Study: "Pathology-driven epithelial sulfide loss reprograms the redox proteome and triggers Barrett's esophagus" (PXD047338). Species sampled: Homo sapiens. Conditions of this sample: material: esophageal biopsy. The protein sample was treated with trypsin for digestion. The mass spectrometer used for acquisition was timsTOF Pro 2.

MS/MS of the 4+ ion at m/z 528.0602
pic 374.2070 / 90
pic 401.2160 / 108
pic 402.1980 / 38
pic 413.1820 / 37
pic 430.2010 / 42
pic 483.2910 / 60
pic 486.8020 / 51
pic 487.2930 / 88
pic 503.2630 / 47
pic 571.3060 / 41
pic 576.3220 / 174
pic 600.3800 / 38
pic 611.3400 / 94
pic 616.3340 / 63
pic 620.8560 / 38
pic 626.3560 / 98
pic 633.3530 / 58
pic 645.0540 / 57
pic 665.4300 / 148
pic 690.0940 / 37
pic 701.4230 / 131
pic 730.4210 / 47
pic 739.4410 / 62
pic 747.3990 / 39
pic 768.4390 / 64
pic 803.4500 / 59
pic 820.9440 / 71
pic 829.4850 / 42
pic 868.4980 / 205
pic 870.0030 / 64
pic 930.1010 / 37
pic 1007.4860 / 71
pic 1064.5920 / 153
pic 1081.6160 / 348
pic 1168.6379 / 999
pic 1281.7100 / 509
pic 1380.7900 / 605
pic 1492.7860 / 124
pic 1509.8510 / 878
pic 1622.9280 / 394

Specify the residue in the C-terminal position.
Arginine, written R.

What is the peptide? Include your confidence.
LM[Oxidation]LLLEVISGERLPKPER (confidence 99%)

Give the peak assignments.
374.21: b3, 401.22: y3, 430.20: SGER internal, 487.29: b4, 576.32: y10-NH3++, 600.38: b5, 626.36: y5, 739.44: y6, 803.45: y14-NH3++, 868.50: y15++, 1064.59: y9-NH3, 1081.62: y9, 1168.64: y10, 1281.71: y11, 1380.79: y12, 1492.79: y13-NH3, 1509.85: y13, 1622.93: y14

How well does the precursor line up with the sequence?
Against the calculated m/z of 528.0580, the error is +4.2 ppm.

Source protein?
Alpha-actinin-4 (ACTN4, O43707), residues 84 to 101.

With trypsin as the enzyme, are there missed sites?
The sequence shows 1: after R12.

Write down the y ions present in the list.
y3, y5, y6, y9, y10, y11, y12, y13, y14 and y15.